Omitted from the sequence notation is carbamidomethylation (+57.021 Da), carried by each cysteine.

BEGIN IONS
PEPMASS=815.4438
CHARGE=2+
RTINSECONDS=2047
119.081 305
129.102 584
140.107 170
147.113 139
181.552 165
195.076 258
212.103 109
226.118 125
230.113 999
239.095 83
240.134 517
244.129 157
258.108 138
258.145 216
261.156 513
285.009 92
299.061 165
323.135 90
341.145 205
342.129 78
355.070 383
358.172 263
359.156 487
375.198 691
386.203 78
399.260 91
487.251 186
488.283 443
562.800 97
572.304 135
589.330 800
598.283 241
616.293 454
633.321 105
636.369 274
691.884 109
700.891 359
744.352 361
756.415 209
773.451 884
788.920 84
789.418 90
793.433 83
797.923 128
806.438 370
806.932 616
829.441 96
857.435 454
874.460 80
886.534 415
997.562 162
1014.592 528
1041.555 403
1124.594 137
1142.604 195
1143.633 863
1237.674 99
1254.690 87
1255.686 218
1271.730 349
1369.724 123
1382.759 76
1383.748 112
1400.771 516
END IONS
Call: TQEKEQIK(prop)TLNNK [very likely, 90%]
Modifications: propionylation on K8
Chemical formula: C69H120N20O25
Theoretical neutral mass: 1628.8733 Da
Error: -0.2 ppm
Intensity explained: 85%
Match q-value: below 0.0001
Taxon: Homo sapiens
Precursor neutral mass: 1628.873 Da
Order not shown by the fragments: T1-Q2
Interpreted peaks: b(2) 230.11 | y(6) 773.45 | y(9) 1143.63 | y(5) 589.33 | y(3) 375.20 | p-NH3++ 806.93 | y(1)-H2O 129.10 | y(8) 1014.59 | EK-H2O internal 240.13 | y(11) 1400.77 | y(2) 261.16 | b(3) 359.16 | b(7) 857.44 | b(5) 616.29 | y(4) 488.28 | y(7) 886.53 | b(8) 1041.56 | p-H2O++ 806.44 | b(6) 744.35 | y(11)++ 700.89 | y(10) 1271.73 | y(10)++ 636.37 | y(3)-NH3 358.17 | b(5)-H2O 598.28 | b(10) 1255.69 | EK internal 258.15 | b(3)-H2O 341.15 | b(9) 1142.60 | b(4) 487.25 | y(8)-NH3 997.56 | y(2)-NH3 244.13 | y(1) 147.11 | QE internal 258.11 | b(9)-H2O 1124.59 | y(5)-NH3 572.30 | b(11) 1369.72 | y(11)-NH3 1383.75 | b(2)-H2O 212.10 | y(11)-H2O++ 691.88 | b(10)-H2O 1237.67 | b(9)-H2O++ 562.80 | a(7) 829.44 | IK(prop)T internal 399.26 | QEK internal 386.20 | b(3)-NH3 342.13 | y(11)-H2O 1382.76

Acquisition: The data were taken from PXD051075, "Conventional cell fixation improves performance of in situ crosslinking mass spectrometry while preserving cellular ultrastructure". Species listed for the study: Escherichia coli and Homo sapiens. The study tests whether pre-fixing cells with 4% formaldehyde, optionally followed by Triton X-100 permeabilization, preserves cell structure and improves in situ protein labeling and crosslinking for crosslinking mass spectrometry. These runs are monovalent NHS-ester labeling experiments in A549 lung carcinoma cells, comparing live cells with formaldehyde-fixed and fixed plus permeabilized cells, to measure the percent of the proteome labeled. Recorded for this sample: strain: A549; material: cells; treatment: 4% formaldehyde fixation; dose: 1 mM labeling reagent; time: 30 min labeling; medium: Ham's F-12K with 10% FBS. The peptides result from digestion with trypsin. Fragmentation: HCD; instrument: Orbitrap Eclipse.